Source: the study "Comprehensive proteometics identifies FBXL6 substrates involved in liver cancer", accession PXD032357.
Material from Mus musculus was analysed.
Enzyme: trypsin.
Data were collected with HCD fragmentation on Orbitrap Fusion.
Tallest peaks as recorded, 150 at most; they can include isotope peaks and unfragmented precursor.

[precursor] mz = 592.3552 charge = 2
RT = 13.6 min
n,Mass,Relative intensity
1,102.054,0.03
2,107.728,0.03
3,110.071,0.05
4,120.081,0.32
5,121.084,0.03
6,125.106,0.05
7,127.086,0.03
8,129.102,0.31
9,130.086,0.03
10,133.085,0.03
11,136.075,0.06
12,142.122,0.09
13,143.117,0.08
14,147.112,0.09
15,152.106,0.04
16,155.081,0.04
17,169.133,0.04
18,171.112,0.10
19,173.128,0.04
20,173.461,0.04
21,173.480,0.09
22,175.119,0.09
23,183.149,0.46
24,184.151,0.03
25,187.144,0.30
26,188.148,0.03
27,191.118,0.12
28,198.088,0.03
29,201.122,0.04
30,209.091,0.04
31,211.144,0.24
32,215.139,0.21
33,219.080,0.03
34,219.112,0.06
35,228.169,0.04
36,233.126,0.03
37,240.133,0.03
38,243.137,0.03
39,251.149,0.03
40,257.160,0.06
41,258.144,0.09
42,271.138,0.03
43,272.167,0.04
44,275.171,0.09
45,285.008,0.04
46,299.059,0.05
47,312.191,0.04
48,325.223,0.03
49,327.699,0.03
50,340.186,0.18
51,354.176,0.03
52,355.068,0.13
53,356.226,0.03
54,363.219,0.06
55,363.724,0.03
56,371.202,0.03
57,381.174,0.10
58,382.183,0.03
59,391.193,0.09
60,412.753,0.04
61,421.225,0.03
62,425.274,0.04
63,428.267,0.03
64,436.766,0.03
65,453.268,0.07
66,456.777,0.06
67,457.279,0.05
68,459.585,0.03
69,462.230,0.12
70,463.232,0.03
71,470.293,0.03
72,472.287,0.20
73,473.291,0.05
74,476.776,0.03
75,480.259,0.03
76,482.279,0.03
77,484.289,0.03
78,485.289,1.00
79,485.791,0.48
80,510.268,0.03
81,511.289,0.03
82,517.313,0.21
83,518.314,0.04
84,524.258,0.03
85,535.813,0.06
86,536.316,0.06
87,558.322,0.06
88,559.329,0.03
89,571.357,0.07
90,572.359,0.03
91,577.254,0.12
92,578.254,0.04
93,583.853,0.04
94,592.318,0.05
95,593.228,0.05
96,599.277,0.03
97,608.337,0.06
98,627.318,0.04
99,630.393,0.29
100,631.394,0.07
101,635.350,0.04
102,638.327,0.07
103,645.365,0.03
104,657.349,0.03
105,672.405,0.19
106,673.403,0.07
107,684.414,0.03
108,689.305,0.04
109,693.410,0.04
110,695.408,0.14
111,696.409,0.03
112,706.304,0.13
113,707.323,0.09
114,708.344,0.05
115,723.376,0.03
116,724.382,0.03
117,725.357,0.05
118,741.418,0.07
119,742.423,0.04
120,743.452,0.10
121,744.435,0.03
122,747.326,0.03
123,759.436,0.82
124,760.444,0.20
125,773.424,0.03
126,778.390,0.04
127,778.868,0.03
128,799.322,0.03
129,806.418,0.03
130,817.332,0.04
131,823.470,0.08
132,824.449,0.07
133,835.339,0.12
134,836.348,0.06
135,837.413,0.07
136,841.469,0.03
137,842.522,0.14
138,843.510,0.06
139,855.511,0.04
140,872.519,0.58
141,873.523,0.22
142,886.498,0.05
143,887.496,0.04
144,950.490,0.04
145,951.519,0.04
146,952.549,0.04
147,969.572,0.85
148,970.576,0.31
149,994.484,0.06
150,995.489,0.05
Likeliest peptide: LTPLELK(+114.04)QK
Conf.: confident
Elemental formula: C53H94N14O16; Precursor neutral mass: 1182.696 Da
Peak identities: 102.054 -> immonium E, 129.102 -> y1-H2O, 130.086 -> y1-NH3, 147.112 -> y1, 183.149 -> PL-CO internal, 184.151 -> PL-CO internal isotope, 187.144 -> a2, 188.148 -> a2 isotope, 211.144 -> PL internal, 215.139 -> b2, 257.160 -> y2-H2O, 258.144 -> y2-NH3, 275.171 -> y2, 312.191 -> b3, 340.186 -> PLE internal, 356.226 -> LK(+114.04) internal, 371.202 -> K(+114.04)Q internal, 425.274 -> b4, 436.766 -> y6 2+, 453.268 -> PLEL internal, 476.776 -> y7-NH3 2+, 484.289 -> LK(+114.04)Q internal, 485.289 -> y7 2+, 485.791 -> y7 2+ isotope, 517.313 -> y3, 518.314 -> y3 isotope, 535.813 -> y8 2+, 536.316 -> y8 2+ isotope, 630.393 -> y4, 631.394 -> y4 isotope, 695.408 -> PLELK(+114.04) internal, 696.409 -> PLELK(+114.04) internal isotope, 741.418 -> y5-H2O, 742.423 -> y5-H2O isotope, 759.436 -> y5, 760.444 -> y5 isotope, 823.470 -> PLELK(+114.04)Q internal, 872.519 -> y6, 873.523 -> y6 isotope, 952.549 -> y7-NH3, 969.572 -> y7, 970.576 -> y7 isotope